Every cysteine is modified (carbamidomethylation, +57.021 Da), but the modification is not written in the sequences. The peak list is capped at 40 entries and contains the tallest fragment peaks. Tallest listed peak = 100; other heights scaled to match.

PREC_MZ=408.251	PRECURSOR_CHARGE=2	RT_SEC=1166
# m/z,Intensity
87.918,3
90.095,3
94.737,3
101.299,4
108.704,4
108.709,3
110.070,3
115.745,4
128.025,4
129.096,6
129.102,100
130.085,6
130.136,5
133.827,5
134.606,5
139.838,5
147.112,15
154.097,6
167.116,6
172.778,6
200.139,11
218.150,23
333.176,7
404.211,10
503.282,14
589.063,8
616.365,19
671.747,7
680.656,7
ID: AKLVADAK
Posterior probability: 0.65
Other contenders: AKIVADAK, probability 0.35
Observed mass: 814.487 Da
Fragment annotation (best match): 129.102 [y1-H2O+], 218.150 [y2+], 616.365 [y6+], 147.112 [y1+], 503.282 [y5+], 200.139 [b2+], 404.211 [y4+], 333.176 [y3+], 130.085 [y1-NH3+]

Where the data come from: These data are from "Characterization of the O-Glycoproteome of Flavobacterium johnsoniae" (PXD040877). Derived from Flavobacterium johnsoniae UW101. Conditions of this sample: strain: UW101; extract: SDS-PAGE gel bands, trypsin digest. Protein cleavage by trypsin. Measurements were performed with Orbitrap Fusion Lumos as the instrument.